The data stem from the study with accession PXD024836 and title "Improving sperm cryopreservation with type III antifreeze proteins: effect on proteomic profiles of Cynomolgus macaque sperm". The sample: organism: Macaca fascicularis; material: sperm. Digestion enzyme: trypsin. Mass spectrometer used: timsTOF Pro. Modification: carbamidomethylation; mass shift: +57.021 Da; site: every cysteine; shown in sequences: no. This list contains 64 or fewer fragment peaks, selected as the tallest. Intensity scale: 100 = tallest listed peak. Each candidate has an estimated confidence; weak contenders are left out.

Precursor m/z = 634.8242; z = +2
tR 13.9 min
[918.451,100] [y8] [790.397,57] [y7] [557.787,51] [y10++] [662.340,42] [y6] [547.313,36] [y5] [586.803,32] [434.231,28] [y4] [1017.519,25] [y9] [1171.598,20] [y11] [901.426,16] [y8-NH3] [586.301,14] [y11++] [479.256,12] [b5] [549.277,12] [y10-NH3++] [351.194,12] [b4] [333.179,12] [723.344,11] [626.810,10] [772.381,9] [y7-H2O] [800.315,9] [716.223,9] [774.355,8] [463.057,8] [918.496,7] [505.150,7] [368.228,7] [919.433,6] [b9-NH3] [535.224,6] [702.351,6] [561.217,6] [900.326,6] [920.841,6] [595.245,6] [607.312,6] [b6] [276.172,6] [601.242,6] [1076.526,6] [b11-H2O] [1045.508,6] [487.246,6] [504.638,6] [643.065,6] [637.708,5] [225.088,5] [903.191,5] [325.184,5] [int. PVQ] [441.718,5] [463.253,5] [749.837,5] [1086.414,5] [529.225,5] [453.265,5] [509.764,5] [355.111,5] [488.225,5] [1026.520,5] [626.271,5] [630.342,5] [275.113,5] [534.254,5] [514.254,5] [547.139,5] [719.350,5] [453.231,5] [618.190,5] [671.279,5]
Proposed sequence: PGPVQQDLTSAR (99%)
Modifications: none | Elemental formula: C53H89N17O19 | Calculated mass: 1267.6521 Da | Intensity explained: 60% | Bond coverage: 8 of 11 | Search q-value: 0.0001